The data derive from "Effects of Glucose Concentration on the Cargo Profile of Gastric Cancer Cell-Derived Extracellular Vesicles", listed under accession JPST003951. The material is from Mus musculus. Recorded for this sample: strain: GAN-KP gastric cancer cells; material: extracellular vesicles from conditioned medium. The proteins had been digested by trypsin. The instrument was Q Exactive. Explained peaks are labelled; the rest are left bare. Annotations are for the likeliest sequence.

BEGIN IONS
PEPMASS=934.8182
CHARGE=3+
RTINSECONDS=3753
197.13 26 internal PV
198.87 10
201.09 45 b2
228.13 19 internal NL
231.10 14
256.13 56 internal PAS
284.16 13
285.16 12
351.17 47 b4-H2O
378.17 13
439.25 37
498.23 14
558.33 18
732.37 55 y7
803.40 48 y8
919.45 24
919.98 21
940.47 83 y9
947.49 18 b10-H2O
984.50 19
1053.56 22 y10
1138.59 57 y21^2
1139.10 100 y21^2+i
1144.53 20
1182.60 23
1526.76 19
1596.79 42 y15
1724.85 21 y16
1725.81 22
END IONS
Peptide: EAAPASPVLELQAGTQWLHANLSGGER, 0.90
Mods: none | Calculated mass: 2801.4097 Da | Matched intensity: 70% | Bonds covered: 8 of 26 | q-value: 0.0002 | Protein: InaD-like protein (Patj, Q63ZW7) | Position in protein: 897-923 | Observed mass: 2801.433 Da | Order taken from the database: E1-A2, A3-S6, P7-L11, A13-W17, N21-R27